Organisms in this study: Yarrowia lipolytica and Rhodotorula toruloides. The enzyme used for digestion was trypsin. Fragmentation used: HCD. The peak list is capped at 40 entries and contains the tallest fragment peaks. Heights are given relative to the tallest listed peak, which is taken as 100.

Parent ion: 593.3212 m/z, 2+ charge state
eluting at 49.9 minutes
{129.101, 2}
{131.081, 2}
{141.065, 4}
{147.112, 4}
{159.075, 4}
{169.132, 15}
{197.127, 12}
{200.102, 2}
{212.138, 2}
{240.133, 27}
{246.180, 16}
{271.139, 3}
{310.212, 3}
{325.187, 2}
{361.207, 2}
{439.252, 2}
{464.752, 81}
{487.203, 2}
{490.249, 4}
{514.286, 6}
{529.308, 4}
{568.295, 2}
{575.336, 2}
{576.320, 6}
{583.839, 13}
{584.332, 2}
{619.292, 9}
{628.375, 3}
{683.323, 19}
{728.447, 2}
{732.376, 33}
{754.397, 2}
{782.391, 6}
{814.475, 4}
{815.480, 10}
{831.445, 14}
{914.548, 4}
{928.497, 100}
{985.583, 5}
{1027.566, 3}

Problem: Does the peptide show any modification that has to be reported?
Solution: No, nothing to report.

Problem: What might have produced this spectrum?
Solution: GTVPVLEEDVK [very strong, 99%]

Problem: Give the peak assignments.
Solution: 147.112: y1, 246.180: y2, 361.207: y3, 490.249: y4, 619.292: y5, 732.376: y6, 831.445: y7, 928.497: y8, 464.752: y8^2, 1027.566: y9, 514.286: y9^2, 159.075: b2, 129.101: y1-H2O, 141.065: b2-H2O, 240.133: b3-H2O, 131.081: a2, 169.132: internal-VP-CO, 197.127: internal-VP, 310.212: internal-PVL, 439.252: internal-PVLE, 487.203: internal-LEED, 568.295: internal-PVLEE, 683.323: internal-PVLEED

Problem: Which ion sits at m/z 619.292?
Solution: The peak at m/z 619.292 comes from y5, that is, the last 5 residues (EEDVK), charge 1+.

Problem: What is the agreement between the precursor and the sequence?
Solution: Referenced to the computed m/z of 593.3217, the error is -0.9 ppm.

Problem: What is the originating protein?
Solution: RNA recognition motif-type RNA-binding protein (AAT19DRAFT_14009, A0A2T0AAF8, Rhodotorula toruloides), residues 191 to 201 (not unique: other genes encoding it, 2).